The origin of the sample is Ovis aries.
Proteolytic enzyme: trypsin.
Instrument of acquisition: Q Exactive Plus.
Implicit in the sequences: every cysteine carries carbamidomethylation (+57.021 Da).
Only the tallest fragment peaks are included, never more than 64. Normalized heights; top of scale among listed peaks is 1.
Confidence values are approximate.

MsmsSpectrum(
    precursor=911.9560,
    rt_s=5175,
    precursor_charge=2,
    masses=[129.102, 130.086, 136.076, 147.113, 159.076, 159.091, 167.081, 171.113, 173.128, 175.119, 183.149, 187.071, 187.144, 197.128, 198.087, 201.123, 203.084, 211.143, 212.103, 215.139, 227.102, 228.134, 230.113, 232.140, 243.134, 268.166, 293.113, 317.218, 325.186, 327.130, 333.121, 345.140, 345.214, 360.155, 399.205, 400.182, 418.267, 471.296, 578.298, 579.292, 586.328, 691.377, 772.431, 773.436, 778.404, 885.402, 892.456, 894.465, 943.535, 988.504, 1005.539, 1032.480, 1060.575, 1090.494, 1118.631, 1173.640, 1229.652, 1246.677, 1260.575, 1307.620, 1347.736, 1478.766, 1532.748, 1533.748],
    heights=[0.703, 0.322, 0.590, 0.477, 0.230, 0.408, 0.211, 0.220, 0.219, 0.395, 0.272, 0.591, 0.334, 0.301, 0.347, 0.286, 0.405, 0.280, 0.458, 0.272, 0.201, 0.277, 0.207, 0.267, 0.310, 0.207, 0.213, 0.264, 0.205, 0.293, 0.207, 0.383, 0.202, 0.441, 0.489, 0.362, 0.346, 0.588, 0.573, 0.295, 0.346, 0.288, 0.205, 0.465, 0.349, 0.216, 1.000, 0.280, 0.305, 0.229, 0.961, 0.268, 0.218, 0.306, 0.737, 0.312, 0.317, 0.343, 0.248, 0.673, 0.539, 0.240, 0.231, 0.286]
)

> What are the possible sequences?
GTGEMTQLLNSLCTAVK - 99%

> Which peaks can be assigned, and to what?
y8+	892.456
y9+	1005.539
y10+	1118.631
y1-H2O+	129.102
y5+	578.298
y12+	1347.736
y1+	147.113
b4+	345.140
y7+	778.404
b3-H2O+	198.087
y4+	418.267
y11+	1246.677
y1-NH3+	130.086
y11-NH3+	1229.652
b4-H2O+	327.130
y6+	691.377
y3+	317.218
y13+	1478.766
b2+	159.076
y9-NH3+	988.504
internal-CTA	333.121

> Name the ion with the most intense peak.
You are looking at y8+ at m/z 892.456, which corresponds to the last 8 residues (NSLCTAVK), charge 1+.

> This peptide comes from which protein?
Fructose-1,6-bisphosphatase 1 (FBP1, P09199), residues 27 to 43 (other genes whose proteins hold it: 1).

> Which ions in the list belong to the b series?
b2 and b4.